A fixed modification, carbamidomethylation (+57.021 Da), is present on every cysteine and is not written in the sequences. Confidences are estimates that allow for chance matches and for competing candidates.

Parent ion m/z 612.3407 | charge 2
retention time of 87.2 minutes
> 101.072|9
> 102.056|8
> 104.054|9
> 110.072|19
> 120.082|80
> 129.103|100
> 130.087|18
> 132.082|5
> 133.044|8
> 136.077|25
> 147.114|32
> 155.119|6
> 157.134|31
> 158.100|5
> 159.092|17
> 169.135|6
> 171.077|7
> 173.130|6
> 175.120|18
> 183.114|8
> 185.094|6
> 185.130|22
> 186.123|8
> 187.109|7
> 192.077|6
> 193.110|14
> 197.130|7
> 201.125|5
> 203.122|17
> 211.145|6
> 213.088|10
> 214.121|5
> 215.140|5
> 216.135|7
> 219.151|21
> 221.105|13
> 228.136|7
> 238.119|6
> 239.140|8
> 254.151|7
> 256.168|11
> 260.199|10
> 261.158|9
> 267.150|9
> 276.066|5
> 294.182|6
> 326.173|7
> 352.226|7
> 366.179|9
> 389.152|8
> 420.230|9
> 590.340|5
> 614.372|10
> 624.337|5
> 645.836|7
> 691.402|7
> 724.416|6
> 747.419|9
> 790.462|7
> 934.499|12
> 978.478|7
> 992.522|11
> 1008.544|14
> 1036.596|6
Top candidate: SKPDIFFEIK
Assignment confidence: probable
Could also be: nothing close
Mods: none; Explained intensity: 35%; Bond coverage: 3 of 9; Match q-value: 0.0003; Protein match: Large ribosomal subunit protein mL43 (MRPL51, Q5A3J1); Position in protein: 55-64; Species: Candida albicans; Residues the ladder does not order: S1-K2, P3-E8
Annotated peaks:
| m/z | ion |
|---|---|
| 102.056 | immonium E |
| 120.082 | immonium F |
| 129.103 | y1-H2O |
| 130.087 | y1-NH3 |
| 147.114 | y1 |
| 216.135 | b2 |
| 260.199 | y2 |
| 326.173 | int PDI |
| 1008.544 | y8 |

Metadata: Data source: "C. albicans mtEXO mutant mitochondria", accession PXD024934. The biological source of the sample is Candida albicans. Sample details: material: isolated mitochondria; extract: FASP trypsin digest. The digest was prepared with trypsin. The peptide ions were fragmented by HCD; the mass spectrometer was LTQ Orbitrap Elite.